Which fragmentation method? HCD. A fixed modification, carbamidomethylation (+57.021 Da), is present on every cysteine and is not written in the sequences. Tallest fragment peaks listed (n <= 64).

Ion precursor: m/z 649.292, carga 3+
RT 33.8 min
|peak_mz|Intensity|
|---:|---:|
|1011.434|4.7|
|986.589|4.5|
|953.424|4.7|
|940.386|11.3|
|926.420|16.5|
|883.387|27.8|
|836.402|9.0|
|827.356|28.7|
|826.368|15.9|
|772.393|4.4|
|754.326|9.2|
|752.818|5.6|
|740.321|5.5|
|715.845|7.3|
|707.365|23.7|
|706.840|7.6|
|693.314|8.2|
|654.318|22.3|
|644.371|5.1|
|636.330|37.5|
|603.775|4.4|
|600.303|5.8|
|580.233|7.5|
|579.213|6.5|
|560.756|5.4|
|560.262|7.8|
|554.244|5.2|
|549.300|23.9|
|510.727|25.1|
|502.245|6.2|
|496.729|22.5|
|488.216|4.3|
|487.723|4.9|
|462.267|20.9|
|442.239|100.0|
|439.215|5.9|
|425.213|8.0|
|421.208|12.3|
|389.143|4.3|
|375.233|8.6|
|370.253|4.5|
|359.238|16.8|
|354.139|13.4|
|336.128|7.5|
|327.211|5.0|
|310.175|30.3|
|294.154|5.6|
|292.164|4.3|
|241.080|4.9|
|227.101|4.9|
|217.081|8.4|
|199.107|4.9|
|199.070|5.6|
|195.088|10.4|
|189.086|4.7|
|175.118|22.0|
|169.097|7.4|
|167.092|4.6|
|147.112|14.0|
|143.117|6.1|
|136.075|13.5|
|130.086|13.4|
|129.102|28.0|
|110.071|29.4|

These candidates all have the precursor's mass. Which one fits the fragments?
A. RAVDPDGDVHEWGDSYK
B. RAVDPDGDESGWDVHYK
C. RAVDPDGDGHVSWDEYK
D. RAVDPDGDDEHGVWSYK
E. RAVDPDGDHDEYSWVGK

Answer: C

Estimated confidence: 99%
Fragment matches: 147.112: y1, 310.175: y2, 439.215: y3, 554.244: y4, 740.321: y5, 827.356: y6, 926.420: y7, 560.756: y9^2+, 752.818: y13^2+, 327.211: b3, 442.239: b4, 654.318: b6, 826.368: b8, 883.387: b9, 510.727: b10^2+, 560.262: b11^2+, 603.775: b12^2+, 754.326: b14^2+, 129.102: y1-H2O, 130.086: y1-NH3, 292.164: y2-H2O, 421.208: y3-H2O, 425.213: b4-NH3, 167.092: GH-CO internal, 195.088: GH internal, 294.154: GHV internal, 389.143: SWD internal, 579.213: PDGDGH internal, 110.071: imm H, 136.075: imm Y